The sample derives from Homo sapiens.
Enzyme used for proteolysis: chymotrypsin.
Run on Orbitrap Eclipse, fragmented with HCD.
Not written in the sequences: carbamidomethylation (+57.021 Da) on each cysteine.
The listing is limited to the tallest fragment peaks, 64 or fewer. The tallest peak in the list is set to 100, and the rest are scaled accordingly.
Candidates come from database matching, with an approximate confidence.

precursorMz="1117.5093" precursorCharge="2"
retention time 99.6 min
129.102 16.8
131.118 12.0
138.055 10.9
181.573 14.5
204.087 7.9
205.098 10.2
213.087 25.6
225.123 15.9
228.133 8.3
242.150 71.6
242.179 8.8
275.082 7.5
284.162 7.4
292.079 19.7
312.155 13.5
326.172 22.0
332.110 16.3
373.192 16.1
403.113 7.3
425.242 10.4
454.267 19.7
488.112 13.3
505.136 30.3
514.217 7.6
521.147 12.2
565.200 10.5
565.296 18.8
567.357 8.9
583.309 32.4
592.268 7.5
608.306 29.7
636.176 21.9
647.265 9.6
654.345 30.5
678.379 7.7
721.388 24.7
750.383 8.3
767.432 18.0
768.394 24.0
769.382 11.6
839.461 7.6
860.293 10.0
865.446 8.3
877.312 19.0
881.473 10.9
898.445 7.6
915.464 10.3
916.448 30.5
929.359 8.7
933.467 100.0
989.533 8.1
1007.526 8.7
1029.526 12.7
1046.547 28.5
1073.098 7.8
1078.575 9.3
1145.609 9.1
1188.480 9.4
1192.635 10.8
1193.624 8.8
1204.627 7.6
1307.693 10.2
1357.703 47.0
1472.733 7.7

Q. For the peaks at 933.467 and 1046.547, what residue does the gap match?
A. The gap amounts to 113.080; the matching residue is leucine or isoleucine (L/I) at residue mass 113.084.

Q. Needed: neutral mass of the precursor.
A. 2233.004 Da, which is the difference m/z − 1.00728 multiplied by 2.

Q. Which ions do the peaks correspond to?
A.
y5: 608.31
y6 +L: 721.39
y8 +PD: 933.47
y9 +L: 1046.55
y10 +V: 1145.61
y12 +PD: 1357.70
y13 +D: 1472.73
b2 +LQ: 242.15
b3 +M: 373.19
b5 +CN: 647.27
b7 +DD: 877.31
b10 +PDV: 1188.48
y8-H2O: 915.46
y8-NH3: 916.45
y9-NH3: 1029.53
b2-NH3: 225.12
b7-NH3: 860.29
int(DP): 213.09
int(CN): 275.08
int(MC): 292.08
int(PDV): 312.16
int(LPD): 326.17
int(PDVL): 425.24
int(PDLK): 454.27
int(CNDD): 505.14
int(MCND): 521.15
int(PDLKE): 583.31
int(PDLKEA): 654.35

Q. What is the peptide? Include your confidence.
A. LQMCNDDPDVLPDLKEANF (confidence 0.99)

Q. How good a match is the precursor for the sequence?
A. The m/z calculates to 1117.5088, so the error is +0.4 ppm.

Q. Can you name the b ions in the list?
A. b2, b3, b5, b7 and b10.